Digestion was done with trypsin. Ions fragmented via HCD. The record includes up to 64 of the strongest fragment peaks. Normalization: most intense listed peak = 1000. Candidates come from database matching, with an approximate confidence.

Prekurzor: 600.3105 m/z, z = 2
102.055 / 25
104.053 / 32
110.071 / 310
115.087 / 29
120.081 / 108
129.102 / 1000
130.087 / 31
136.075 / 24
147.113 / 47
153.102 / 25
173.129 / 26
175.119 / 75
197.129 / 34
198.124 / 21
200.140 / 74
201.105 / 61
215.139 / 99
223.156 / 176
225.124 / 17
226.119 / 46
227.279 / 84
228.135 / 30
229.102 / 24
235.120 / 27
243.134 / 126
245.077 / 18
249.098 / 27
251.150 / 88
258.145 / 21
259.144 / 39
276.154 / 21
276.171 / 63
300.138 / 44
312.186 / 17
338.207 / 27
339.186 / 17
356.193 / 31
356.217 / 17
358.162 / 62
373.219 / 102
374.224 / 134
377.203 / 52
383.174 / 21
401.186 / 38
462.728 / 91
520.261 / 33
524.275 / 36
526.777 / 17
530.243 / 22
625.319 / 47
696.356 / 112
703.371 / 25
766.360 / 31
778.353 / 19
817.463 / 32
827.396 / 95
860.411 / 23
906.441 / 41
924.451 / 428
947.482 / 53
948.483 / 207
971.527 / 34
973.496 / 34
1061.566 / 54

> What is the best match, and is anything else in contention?
1. FKPMATFTEK	secure, 99%

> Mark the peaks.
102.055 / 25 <E immonium>
104.053 / 32 <M immonium>
110.071 / 310 <unknown>
115.087 / 29 <unknown>
120.081 / 108 <F immonium>
129.102 / 1000 <y1-H2O>
130.087 / 31 <y1-NH3>
136.075 / 24 <unknown>
147.113 / 47 <y1>
153.102 / 25 <unknown>
173.129 / 26 <unknown>
175.119 / 75 <unknown>
197.129 / 34 <unknown>
198.124 / 21 <unknown>
200.140 / 74 <unknown>
201.105 / 61 <unknown>
215.139 / 99 <unknown>
223.156 / 176 <unknown>
225.124 / 17 <unknown>
226.119 / 46 <unknown>
227.279 / 84 <unknown>
228.135 / 30 <unknown>
229.102 / 24 <unknown>
235.120 / 27 <unknown>
243.134 / 126 <unknown>
245.077 / 18 <unknown>
249.098 / 27 <unknown>
251.150 / 88 <unknown>
258.145 / 21 <y2-H2O>
259.144 / 39 <b2-NH3>
276.154 / 21 <y2>
276.171 / 63 <b2>
300.138 / 44 <internal PMA>
312.186 / 17 <unknown>
338.207 / 27 <unknown>
339.186 / 17 <unknown>
356.193 / 31 <b3-NH3>
356.217 / 17 <unknown>
358.162 / 62 <unknown>
373.219 / 102 <b3>
374.224 / 134 <unknown>
377.203 / 52 <y3>
383.174 / 21 <unknown>
401.186 / 38 <internal PMAT>
462.728 / 91 <b8++>
520.261 / 33 <unknown>
524.275 / 36 <y4>
526.777 / 17 <y9++>
530.243 / 22 <unknown>
625.319 / 47 <y5>
696.356 / 112 <y6>
703.371 / 25 <unknown>
766.360 / 31 <unknown>
778.353 / 19 <unknown>
817.463 / 32 <unknown>
827.396 / 95 <y7>
860.411 / 23 <unknown>
906.441 / 41 <b8-H2O>
924.451 / 428 <b8>
947.482 / 53 <unknown>
948.483 / 207 <unknown>
971.527 / 34 <unknown>
973.496 / 34 <unknown>
1061.566 / 54 <unknown>

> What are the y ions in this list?
y1, y2, y3, y4, y5, y6, y7 and y9.

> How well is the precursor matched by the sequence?
The computed m/z is 600.3101; the error is therefore +0.7 ppm.